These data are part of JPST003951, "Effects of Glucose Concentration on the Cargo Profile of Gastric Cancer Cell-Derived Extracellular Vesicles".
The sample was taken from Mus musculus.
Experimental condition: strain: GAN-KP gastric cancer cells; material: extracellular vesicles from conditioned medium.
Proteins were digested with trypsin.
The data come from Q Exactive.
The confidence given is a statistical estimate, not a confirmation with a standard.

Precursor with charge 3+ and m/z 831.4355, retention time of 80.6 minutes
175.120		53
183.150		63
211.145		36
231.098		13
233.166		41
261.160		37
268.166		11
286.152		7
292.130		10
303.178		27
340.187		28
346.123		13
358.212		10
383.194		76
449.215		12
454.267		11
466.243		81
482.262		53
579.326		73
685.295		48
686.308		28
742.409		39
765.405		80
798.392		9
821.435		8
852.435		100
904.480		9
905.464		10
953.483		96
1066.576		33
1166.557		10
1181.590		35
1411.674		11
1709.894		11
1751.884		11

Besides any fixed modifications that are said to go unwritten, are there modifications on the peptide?
The answer is no.

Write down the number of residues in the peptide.
21 amino acid residues.

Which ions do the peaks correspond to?
175.120	y1
303.178	y2
466.243	y3
579.326	y4
765.405	y5
852.435	y6
953.483	y7
1066.576	y8
1181.590	y9
1411.674	y11
261.160	b2
358.212	b3
742.409	b7
286.152	y2-NH3
449.215	y3-NH3
1709.894	b16-H2O
233.166	a2
183.150	int. PI-CO
211.145	int. PI
231.098	int. ET
268.166	int. PIG
292.130	int. YQ
340.187	int. PLE
346.123	int. TED
383.194	int. PIGD
482.262	int. PIGDV

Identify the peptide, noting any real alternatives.
IFPIGDVPLETEDLTSWLYQR
Conf.: very high, 99%